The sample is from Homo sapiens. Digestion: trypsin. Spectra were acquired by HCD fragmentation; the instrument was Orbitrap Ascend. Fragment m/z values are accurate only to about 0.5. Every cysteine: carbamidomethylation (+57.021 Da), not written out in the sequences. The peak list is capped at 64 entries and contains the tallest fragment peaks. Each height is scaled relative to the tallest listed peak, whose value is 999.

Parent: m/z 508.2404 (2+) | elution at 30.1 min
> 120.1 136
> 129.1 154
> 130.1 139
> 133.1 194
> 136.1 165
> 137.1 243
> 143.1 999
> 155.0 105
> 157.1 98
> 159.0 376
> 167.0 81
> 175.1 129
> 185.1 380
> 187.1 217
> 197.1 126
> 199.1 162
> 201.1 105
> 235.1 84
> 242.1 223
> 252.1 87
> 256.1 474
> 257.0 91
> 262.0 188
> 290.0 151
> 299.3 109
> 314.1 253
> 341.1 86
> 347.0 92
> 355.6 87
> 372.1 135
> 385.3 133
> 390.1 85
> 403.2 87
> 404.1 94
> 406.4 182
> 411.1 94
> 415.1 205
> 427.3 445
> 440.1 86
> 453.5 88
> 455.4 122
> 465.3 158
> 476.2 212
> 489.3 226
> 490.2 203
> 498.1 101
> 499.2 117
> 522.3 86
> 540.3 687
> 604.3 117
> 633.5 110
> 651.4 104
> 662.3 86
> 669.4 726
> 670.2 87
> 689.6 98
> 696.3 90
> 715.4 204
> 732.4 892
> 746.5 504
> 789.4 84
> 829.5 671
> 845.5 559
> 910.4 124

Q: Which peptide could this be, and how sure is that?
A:
1. DACELIER(+10.01) (confident, 99%)

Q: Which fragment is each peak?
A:
mz,ion
159.0,a2
185.1,y1
187.1,b2
314.1,y2
347.0,b3
427.3,y3
476.2,b4
499.2,prec-H2O++
540.3,y4
669.4,y5
829.5,y6

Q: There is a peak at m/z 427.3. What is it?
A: The peak at m/z 427.3 comes from y3, that is, the last 3 residues (IER), charge 1+.